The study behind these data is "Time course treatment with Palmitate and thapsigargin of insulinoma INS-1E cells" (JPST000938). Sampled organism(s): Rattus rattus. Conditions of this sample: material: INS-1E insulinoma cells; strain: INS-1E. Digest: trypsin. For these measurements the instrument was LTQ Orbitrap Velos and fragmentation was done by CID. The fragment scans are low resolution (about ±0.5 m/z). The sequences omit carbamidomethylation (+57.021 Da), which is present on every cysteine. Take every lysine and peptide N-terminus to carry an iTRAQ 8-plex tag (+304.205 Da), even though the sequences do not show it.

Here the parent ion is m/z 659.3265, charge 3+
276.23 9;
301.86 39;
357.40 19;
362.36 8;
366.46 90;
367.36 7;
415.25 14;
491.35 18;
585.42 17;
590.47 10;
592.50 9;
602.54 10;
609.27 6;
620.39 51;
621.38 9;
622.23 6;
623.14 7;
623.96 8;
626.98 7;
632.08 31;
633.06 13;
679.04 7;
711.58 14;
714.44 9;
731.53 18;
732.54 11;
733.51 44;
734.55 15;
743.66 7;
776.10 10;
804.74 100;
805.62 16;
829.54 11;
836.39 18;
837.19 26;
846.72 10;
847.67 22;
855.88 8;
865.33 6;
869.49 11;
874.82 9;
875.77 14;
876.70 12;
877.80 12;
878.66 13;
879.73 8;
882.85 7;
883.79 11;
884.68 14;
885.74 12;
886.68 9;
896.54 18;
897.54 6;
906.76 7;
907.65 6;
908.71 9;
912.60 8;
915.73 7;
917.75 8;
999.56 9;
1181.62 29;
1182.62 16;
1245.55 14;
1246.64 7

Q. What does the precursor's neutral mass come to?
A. Mass (neutral) 1974.958 Da, computed as (m/z − 1.00728) × 3.

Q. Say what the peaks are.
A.
276.23,y2
602.54,y5
301.86,y5++
731.53,y6
366.46,y6++
743.66,y12++
362.36,b1
491.35,b2
620.39,b3
733.51,b4
896.54,b5
1245.55,b8
585.42,y5-NH3
714.44,y6-NH3
621.38,b3 iso1
734.55,b4 iso1
897.54,b5 iso1
1246.64,b8 iso1

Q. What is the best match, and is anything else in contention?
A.
  GEEIYSM(+15.99)DEGIRTR [0.99]

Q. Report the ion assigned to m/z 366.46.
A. The m/z 366.46 peak is y6++, meaning the last 6 residues (EGIRTR), charge 2+.

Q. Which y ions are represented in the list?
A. y2, y5, y6 and y12.

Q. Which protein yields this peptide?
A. Importin 9 (Ipo9, D4A857, Rattus norvegicus), residues 885 to 898.

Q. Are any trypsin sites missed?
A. 1, located after R12.